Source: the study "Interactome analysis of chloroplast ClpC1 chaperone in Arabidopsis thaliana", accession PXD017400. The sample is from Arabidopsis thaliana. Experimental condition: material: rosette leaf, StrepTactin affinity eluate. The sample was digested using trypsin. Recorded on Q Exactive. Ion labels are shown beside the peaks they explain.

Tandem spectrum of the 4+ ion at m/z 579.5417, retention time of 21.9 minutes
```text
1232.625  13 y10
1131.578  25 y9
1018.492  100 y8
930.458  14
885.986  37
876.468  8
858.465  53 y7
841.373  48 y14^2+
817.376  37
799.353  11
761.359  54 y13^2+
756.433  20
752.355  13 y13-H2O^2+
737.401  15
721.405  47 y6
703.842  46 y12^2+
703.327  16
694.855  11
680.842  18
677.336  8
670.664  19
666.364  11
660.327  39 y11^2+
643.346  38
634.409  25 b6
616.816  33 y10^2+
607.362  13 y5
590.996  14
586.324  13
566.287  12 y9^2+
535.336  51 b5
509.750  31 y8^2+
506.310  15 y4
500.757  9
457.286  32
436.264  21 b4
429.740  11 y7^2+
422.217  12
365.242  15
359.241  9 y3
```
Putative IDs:
1. KHVAVVC[Carbamidomethyl]DSSTIC[Carbamidomethyl]HNTFLAR 99%
Formula: C98H159N31O30S2; Monoisotopic mass: 2314.1311 Da; Precursor mass error: +2.9 ppm; Explained intensity: 65%